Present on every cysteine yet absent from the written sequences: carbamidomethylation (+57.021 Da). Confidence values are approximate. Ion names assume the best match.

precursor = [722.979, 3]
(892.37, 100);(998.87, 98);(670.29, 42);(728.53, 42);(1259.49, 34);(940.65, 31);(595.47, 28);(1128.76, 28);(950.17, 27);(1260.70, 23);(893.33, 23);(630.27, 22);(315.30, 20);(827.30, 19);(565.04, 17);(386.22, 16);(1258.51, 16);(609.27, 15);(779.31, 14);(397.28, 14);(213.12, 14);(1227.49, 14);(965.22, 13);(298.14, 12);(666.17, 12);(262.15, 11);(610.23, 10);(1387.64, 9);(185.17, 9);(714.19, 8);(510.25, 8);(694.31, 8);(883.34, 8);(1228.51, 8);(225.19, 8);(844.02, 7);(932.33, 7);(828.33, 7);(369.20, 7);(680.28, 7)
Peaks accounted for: 262.15: y2+; 298.14: b2+; 397.28: b6++; 565.04: b9++ or y5+; 630.27: y11++; 670.29: b11++; 728.53: y6+; 827.30: y7+; 828.33: y7+ isotope; 940.65: y8+; 965.22: b8+; 1227.49: b10+; 1228.51: b10+ isotope; 1259.49: y11+
Ranked matches:
1. HCFSCTDGYVLVYSTDSR, secure, 99%
Calculated mass: 2165.9146 Da | Intensity explained: 35% | Bonds covered: 8 of 17 | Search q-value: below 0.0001 | From protein: NF-kappa-B inhibitor-interacting Ras-like protein 2 (NKIRAS2, Q9NYR9) | Species: Homo sapiens | Observed mass: 2165.915 Da | Order not fixed by the main ion series: H1-C2, F3-T6, Y9-V10, Y13-D16, S17-R18

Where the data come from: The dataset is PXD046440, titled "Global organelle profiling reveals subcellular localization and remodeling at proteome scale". Organisms in this study: Homo sapiens and Human coronavirus OC43. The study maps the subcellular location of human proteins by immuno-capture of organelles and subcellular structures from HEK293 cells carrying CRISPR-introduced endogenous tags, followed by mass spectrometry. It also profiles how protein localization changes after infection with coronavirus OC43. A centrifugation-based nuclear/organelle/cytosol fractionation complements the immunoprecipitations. The sample: strain: HEK293; material: cells. Digestion of the proteins employed trypsin. The instrument was Orbitrap Fusion Lumos, and the fragmentation method was HCD. Fragment masses are of low resolution, good to about 0.5 m/z.